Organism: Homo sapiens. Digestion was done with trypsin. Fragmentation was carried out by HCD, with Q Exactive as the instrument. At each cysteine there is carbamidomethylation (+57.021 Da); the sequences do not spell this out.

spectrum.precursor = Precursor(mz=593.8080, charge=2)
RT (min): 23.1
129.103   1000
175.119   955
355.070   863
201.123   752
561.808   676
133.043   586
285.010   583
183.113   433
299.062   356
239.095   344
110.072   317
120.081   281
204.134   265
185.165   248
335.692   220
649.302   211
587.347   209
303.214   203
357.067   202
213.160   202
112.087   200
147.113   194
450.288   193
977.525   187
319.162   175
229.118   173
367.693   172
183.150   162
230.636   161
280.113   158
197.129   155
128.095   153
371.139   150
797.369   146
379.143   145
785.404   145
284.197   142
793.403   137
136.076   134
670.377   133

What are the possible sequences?
[-17.0265]-QLLDM[+15.9949]HFKR (99%)

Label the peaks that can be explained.
* 110.072 = imm(H)
* 112.087 = imm(R-17)
* 120.081 = imm(F)
* 175.119 = y1
* 197.129 = a2
* 303.214 = y2
* 335.692 = y5-64(2+)
* 367.693 = y5(2+)
* 450.288 = y3
* 561.808 = precursor-64(2+)
* 587.347 = y4
* 670.377 = y5-64
* 785.404 = y6-64

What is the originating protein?
Transcriptional repressor CTCF (CTCF, P49711), residues 536 to 544.

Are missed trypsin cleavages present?
1 missed: after K8.

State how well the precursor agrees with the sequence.
Taking 593.8055 as the calculated m/z, the error equals +4.2 ppm.

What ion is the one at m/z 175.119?
Ion y1 is the peak at m/z 175.119: the last residue (R), charge 1+.